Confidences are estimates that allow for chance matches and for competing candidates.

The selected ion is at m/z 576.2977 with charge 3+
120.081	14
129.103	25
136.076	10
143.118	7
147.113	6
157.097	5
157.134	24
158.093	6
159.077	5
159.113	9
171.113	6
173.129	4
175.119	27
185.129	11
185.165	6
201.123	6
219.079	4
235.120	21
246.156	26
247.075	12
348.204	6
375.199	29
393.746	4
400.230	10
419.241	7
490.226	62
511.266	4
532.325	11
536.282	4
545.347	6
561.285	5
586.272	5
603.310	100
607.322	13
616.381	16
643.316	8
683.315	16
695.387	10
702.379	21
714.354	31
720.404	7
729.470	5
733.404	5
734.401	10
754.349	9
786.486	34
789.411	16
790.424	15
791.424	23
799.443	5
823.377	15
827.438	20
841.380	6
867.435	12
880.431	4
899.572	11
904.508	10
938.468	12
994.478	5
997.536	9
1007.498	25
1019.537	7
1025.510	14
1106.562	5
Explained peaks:
175.119  y1
246.156  y2
375.199  y3
490.226  y4
603.310  y5
702.379  y6
789.411  y7
185.129  b2
419.241  b4
532.325  b5
695.387  b6
867.435  b8
938.468  b9
1025.510  b10
158.093  y1-NH3
714.354  y13-H2O++
734.401  b7-H2O
1007.498  b10-H2O
1106.562  b11-H2O
157.134  a2
159.077  internal AS
235.120  internal PH
348.204  internal LPH
511.266  internal PHLY
683.315  internal PHLYGD
136.076  imm(Y)
Best hit: ALPHLYGDASVLDEAR, 99%
PTMs: none | Chemical formula: C76H119N21O25 | Calculated mass: 1725.8686 Da | Mass error: +1.5 ppm | Share of listed intensity explained: 59% | Cleavages seen: 12 of 15 | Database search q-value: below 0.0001 | From protein: ATP phosphoribosyltransferase regulatory subunit (hisZ, A0A102NDQ6)

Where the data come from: The sample material stems from Burkholderia sp. H5.7(2011). Conditions of this sample: strain: SRS-46; genome: SAMN08567954; material: cells; treatment: untreated (no uranium); dose: 0 µM uranium; time: 1 day; medium: 4 M medium with 0.04% yeast extract. Protein digestion was performed with trypsin. For these measurements the instrument was Q Exactive.